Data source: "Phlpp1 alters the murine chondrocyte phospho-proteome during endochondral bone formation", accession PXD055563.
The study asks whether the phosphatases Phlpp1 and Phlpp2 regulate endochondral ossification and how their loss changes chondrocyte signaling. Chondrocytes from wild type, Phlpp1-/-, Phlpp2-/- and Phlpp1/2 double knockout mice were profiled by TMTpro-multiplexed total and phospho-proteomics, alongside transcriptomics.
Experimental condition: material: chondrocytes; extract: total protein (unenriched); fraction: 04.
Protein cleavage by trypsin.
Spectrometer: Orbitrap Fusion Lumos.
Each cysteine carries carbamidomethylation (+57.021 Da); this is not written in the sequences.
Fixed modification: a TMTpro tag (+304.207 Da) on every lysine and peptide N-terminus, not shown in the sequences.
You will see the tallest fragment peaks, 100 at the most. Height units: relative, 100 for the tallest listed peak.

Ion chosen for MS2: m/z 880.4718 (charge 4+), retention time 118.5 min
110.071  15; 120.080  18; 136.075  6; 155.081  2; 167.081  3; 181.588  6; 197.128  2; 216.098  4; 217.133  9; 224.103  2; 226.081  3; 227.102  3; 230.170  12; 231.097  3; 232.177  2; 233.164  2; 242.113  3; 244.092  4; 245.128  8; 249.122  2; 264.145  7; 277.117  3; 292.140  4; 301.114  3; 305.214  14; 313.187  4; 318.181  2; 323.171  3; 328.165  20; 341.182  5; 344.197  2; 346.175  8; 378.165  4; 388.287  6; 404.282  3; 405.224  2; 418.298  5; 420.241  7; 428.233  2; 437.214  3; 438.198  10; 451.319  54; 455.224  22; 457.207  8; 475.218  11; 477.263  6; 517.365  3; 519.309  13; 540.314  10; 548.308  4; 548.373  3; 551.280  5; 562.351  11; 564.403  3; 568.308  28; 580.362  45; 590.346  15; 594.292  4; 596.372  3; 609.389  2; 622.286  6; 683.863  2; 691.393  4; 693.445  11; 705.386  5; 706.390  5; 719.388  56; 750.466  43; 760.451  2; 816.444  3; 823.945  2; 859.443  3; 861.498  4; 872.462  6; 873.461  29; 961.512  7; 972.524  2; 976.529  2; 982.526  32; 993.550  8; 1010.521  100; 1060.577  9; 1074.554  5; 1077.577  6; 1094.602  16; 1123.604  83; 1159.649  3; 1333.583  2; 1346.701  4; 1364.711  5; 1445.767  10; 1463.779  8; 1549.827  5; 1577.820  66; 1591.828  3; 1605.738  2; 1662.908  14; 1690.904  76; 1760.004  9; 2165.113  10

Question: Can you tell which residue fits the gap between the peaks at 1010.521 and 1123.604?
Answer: Between the peaks lies a gap of 113.083, matching leucine or isoleucine (L/I), for which the residue mass is 113.084.

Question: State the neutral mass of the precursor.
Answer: It comes to 3517.858 Da, via (m/z − 1.00728) × 4.

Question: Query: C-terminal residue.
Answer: Lysine [K].

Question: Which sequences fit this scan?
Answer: DGIEPGHIPGSVNIPFTEFLTNEGLEK, 99%

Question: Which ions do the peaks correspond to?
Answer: 110.07 H immonium | 120.08 F immonium | 155.08 int(PG) | 216.10 int(TN) | 217.13 int(PF-CO) | 224.10 int(PGS-H2O) | 226.08 int(NE-H2O) | 227.10 int(EP) | 231.10 int(TE) | 242.11 int(PGS) | 244.09 int(NE) | 245.13 int(PF) | 249.12 int(FT) | 277.12 int(EF) | 292.14 int(PGH) | 301.11 int(NEG) | 305.21 intact tag | 328.17 int(PFT-H2O) | 341.18 int(PGSV) | 346.18 int(PFT) | 378.17 int(FTE) | 405.22 int(PGHI) | 420.24 b1 | 451.32 y1 | 455.22 int(PGSVN) | 475.22 int(PFTE) | 477.26 b2 | 562.35 a3 | 568.31 int(PGSVNI) | 580.36 y2 | 590.35 b3 | 622.29 int(PFTEF) | 691.39 a4 | 693.45 y3 | 719.39 b4 | 750.47 y4 | 816.44 b5 | 861.50 y5-H2O | 873.46 b6 | 976.53 y6-NH3 | 982.53 a7 | 993.55 y6 | 1010.52 b7 | 1074.55 b18-NH3 2+ | 1077.58 y7-NH3 | 1094.60 y7 | 1123.60 b8 | 1346.70 b11-H2O | 1364.71 b11 | 1445.77 b12-H2O | 1463.78 b12 | 1549.83 a13 | 1577.82 b13 | 1662.91 a14 | 1690.90 b14 | 2165.11 b18

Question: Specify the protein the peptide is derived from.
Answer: 3-mercaptopyruvate sulfurtransferase (Mpst, Q99J99), residues 198 to 224.

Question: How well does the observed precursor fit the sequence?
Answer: Calculated m/z 880.4720 implies an error of -0.3 ppm.

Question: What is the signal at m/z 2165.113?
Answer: That's b18 at m/z 2165.113, in other words the first 18 residues (DGIEPGHIPGSVNIPFTE), charge 1+.